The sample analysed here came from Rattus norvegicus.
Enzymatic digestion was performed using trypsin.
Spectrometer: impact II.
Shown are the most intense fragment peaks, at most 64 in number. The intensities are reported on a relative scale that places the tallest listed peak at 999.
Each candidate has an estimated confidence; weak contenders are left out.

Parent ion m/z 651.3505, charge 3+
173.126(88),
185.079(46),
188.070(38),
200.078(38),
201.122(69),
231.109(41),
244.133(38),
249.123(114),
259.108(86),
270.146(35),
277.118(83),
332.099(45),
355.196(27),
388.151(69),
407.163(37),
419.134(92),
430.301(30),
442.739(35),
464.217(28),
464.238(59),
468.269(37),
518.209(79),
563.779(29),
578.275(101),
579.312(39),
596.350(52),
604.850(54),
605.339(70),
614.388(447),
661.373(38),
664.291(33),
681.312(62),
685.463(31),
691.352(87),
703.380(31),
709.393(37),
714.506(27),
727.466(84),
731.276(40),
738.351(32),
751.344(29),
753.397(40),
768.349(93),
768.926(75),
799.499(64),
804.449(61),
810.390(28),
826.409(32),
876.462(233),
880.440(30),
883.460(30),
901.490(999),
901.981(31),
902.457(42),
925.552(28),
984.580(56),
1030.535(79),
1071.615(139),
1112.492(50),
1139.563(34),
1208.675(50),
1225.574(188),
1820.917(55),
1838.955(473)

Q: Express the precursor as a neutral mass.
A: The calculation (m/z − 1.00728) × 3 returns 1951.030 Da.

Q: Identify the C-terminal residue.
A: The residue is lysine (K).

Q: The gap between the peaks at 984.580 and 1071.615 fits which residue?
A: Here the gap is 87.035, a match for serine (S) with its residue mass of 87.032.

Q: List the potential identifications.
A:
1. ISSEDVLHSWAIPSLGLK | 0.99

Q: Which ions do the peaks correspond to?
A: 430.301 y4, 614.388 y6, 727.466 y7, 984.580 y9, 1071.615 y10, 1208.675 y11, 604.850 y11++, 661.373 y12++, 876.462 y16++, 1838.955 y17, 201.122 b2, 1225.574 b11, 1820.917 y17-H2O, 270.146 b3-H2O, 173.126 a2, 355.196 internal PSLG